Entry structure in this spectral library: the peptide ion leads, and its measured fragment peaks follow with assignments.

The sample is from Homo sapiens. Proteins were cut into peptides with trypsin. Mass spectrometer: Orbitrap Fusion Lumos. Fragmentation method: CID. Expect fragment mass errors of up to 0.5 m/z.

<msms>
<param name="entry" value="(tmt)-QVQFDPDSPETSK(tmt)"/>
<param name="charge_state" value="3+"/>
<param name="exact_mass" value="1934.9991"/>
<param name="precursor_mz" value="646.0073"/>
<peak_mz>376.33 377.53 386.85 395.80 430.25 439.29 460.26 463.39 472.50 536.34 545.44 555.43 564.45 573.88 585.41 602.78 613.37 614.18 623.53 625.12 628.16 634.12 637.09 686.94 693.43 728.42 732.52 737.39 740.39 762.92 772.04 780.98 790.52 847.55 848.49 853.50 1059.62 1128.72 1146.66 1147.61</peak_mz>
<height>46 7 39 100 9 27 14 45 9 48 69 8 52 51 13 13 9 12 9 35 34 73 22 21 8 9 20 31 10 14 62 12 38 90 10 9 14 7 81 8</height>
<ion>"y1" "" "" "y5(2+)" "" "y6(2+) or b2-18" "" "y2" "" "" "y8(2+)" "" "y3" "b8(2+)" "b3" "y9(2+)" "b9-18(2+)" "" "" "" "" "" "" "b10(2+)" "y4" "b11-18(2+)" "b4" "b11(2+)" "y11(2+)" "" "b12-18(2+)" "b12(2+) or y12-18(2+)" "y5" "b5" "b5 M+1" "" "b7" "b8-18" "b8" "b8 M+1"</ion>
</msms>
Reliability: firm, 99%